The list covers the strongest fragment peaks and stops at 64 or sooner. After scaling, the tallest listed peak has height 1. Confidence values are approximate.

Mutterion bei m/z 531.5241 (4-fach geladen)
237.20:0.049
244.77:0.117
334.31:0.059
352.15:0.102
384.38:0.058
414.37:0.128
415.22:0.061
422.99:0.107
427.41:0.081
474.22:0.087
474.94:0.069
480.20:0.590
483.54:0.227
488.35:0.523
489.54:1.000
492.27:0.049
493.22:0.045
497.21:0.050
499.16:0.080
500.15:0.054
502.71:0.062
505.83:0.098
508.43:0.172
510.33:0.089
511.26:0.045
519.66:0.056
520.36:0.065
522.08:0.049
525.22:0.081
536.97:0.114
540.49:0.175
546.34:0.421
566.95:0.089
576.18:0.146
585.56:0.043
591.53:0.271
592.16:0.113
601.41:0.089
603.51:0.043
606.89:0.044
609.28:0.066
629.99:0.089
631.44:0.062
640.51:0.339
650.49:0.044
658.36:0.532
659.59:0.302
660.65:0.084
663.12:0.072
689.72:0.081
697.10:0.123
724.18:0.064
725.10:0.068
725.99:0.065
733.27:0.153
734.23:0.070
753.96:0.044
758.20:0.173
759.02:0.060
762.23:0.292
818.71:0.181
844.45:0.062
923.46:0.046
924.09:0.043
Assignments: 488.35 (y4) | 244.77 (y4++) | 601.41 (y5) | 658.36 (y6) | 844.45 (y7) | 422.99 (y7++) | 689.72 (y11++) | 758.20 (y12++) | 505.83 (y12+++) | 629.99 (y16+++) | 237.20 (b2) | 352.15 (b3) | 510.33 (b5) | 609.28 (b6) | 576.18 (b10++) | 640.51 (b11++) | 427.41 (b11+++) | 733.27 (b12++) | 489.54 (b12+++) | 762.23 (b13++) | 508.43 (b13+++) | 818.71 (b14++) | 546.34 (b14+++) | 923.46 (b16++) | 492.27 (b5-H2O) | 566.95 (b10-H2O++)
Rank 1: HVDSAVHKFEEWGLPLMK, secure, 99%
Modified residues: none
Calculated monoisotopic mass: 2122.0670 Da
Error: +0.1 ppm

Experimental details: Species in the dataset: Bathymodiolus thermophilus and Bathymodiolus azoricus. Sample details: material: gill tissue. The protease here was trypsin. Low-resolution MS/MS; allow 0.5 m/z on fragment masses.